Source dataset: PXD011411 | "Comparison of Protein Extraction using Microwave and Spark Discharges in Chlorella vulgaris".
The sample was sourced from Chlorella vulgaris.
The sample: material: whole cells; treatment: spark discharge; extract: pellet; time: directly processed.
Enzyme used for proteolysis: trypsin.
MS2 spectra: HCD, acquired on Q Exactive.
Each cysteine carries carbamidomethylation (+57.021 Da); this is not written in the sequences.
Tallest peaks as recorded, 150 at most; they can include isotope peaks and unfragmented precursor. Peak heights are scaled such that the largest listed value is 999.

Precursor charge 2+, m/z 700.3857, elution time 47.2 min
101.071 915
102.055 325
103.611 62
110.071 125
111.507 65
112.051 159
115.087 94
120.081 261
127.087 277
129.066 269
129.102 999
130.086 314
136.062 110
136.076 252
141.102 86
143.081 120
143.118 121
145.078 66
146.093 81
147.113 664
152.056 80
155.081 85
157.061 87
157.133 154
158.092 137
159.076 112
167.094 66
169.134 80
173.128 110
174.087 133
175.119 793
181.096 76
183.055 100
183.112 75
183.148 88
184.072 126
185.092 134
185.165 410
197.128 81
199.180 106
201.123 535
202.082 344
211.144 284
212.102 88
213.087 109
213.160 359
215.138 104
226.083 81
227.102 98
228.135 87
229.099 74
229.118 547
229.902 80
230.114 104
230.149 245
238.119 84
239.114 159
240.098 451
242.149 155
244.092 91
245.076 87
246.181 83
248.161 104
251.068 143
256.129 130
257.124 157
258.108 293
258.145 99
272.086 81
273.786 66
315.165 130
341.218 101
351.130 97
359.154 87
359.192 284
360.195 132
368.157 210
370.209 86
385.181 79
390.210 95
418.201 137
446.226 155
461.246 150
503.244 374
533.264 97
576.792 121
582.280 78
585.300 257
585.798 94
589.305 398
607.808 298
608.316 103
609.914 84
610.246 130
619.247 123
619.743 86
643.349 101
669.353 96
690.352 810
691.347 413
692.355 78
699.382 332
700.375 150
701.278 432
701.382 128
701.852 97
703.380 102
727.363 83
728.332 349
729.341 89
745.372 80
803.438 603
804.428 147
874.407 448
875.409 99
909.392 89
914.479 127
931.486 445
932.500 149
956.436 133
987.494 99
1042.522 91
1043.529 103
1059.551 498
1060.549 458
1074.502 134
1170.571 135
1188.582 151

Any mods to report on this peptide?
No modification to report.

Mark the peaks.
{"175.119": "y1 +R", "390.210": "y4 +TGG", "461.246": "y5 +A", "589.305": "y6 +Q", "690.352": "y7 +T", "803.438": "y8 +L", "931.486": "y9 +Q", "1059.551": "y10 +Q", "213.160": "b2 +VL", "341.218": "b3 +Q", "158.092": "y1-17", "1042.522": "y10-17", "585.300": "y11-18^2", "185.165": "a2", "212.102": "internal-ATG-18", "230.114": "internal-ATG", "370.209": "internal-LQQ", "385.181": "internal-QQQ", "101.071": "immonium Q", "585.798": "y11-18^2 M+1", "1043.529": "y10-17 M+1", "1060.549": "y10 M+1"}

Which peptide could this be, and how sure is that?
  VLQQQLTQATGGR (confident, 99%)

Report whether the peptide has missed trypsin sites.
No.

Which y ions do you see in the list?
y1, y4, y5, y6, y7, y8, y9 and y10.

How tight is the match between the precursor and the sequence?
Error -0.8 ppm vs. calculated m/z 700.3862.